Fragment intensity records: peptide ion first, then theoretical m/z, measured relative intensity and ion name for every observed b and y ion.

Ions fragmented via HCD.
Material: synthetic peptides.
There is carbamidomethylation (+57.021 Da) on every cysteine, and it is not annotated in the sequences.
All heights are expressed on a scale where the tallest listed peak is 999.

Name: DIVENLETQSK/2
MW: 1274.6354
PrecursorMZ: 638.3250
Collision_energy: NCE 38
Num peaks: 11
147.113 340 y1
229.118 999 b2
234.145 200 y2
328.187 70 b3
362.203 170 y3
463.251 470 y4
592.294 220 y5
705.378 170 y6
819.421 270 y7
948.463 230 y8
1047.532 180 y9

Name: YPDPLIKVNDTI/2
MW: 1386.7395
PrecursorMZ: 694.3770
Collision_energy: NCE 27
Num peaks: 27
132.102 60 y1
233.150 110 y2
261.123 220 b2
348.177 20 y3
376.150 749 b3
462.219 30 y4
473.203 30 b4
506.806 280 y9++
520.792 30 b9++
561.288 40 y5
564.319 100 y10++
578.306 180 b10++
586.287 90 b5
612.845 729 y11++
628.830 310 b11++
689.383 340 y6
699.371 340 b6
802.467 170 y7
827.466 60 b7
915.551 90 y8
926.535 110 b8
1012.604 999 y9
1040.578 50 b9
1127.631 430 y10
1155.604 110 b10
1224.683 70 y11
1256.652 60 b11

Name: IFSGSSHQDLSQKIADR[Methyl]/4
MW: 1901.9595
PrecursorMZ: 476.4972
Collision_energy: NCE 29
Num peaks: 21
189.135 200 y1
261.160 90 b2
308.692 20 y5++
375.199 180 y3
416.238 30 y7++
442.237 20 y11+++
472.780 190 y8++
488.283 370 y4
500.258 80 y13+++
519.266 170 y14+++
530.293 20 y9++
548.276 999 y15+++
594.323 100 y10++
597.299 420 y16+++
616.378 180 y5
662.852 160 y11++
706.368 80 y12++
749.884 30 y13++
778.395 180 y14++
821.911 130 y15++
831.468 30 y7

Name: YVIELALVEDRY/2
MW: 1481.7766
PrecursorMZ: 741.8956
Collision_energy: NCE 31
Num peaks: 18
182.081 130 y1
263.139 999 b2
338.182 210 y2
376.223 230 b3
453.209 190 y3
505.266 330 b4
582.252 370 y4
618.350 70 b5
681.320 559 y5
689.387 110 b6
794.404 639 y6
802.471 30 b7
865.441 909 y7
978.525 559 y8
1107.568 569 y9
1220.652 599 y10
1301.710 10 b11
1319.721 40 y11

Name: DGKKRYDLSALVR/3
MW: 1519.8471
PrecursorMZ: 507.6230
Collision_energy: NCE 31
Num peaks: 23
173.056 22 b2
175.119 200 y1
274.187 89 y2
293.177 44 b5++
301.151 22 b3
374.709 244 b6++
387.271 200 y3
432.222 622 b7++
458.309 355 y4
488.764 222 b8++
532.280 133 b9++
545.341 622 y5
546.812 266 y9++
567.799 133 b10++
610.859 999 y10++
624.341 178 b11++
658.425 400 y6
673.875 67 b12++
674.907 133 y11++
703.417 44 y12++
773.452 67 y7
863.437 44 b7
936.515 22 y8

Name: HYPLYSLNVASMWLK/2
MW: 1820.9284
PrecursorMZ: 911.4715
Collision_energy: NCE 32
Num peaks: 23
147.113 50 y1
260.197 70 y2
301.130 999 b2
446.276 50 y3
494.748 10 b8++
511.266 20 b4
544.282 20 b9++
577.317 10 y4
664.349 70 y5
674.330 20 b5
735.386 110 y6
761.410 40 y13++
834.454 40 y7
842.942 60 y14++
948.497 80 y8
988.489 20 b8
1061.581 60 y9
1148.613 100 y10
1245.626 20 b11
1311.677 60 y11
1376.667 20 b12
1424.761 10 y12
1521.813 410 y13

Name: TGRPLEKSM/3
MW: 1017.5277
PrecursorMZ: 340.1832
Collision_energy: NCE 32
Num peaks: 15
150.058 999 y1
158.092 40 b3++
159.076 40 b2
237.090 689 y2
263.161 20 b5++
315.178 220 b3
352.686 60 y6++
365.185 260 y3
430.737 30 y7++
435.246 60 b8++
459.247 310 y8++
494.228 110 y4
525.314 819 b5
654.357 120 b6
704.365 70 y6

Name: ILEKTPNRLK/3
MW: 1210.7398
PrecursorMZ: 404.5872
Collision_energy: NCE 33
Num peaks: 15
147.113 40 y1
227.175 50 b2
260.197 20 y2
314.200 70 y5++
356.218 20 b3
364.724 40 y6++
416.298 30 y3
428.772 110 y7++
493.293 90 y8++
530.341 50 y4
549.835 130 y9++
627.394 999 y5
728.441 559 y6
856.536 210 y7
985.579 40 y8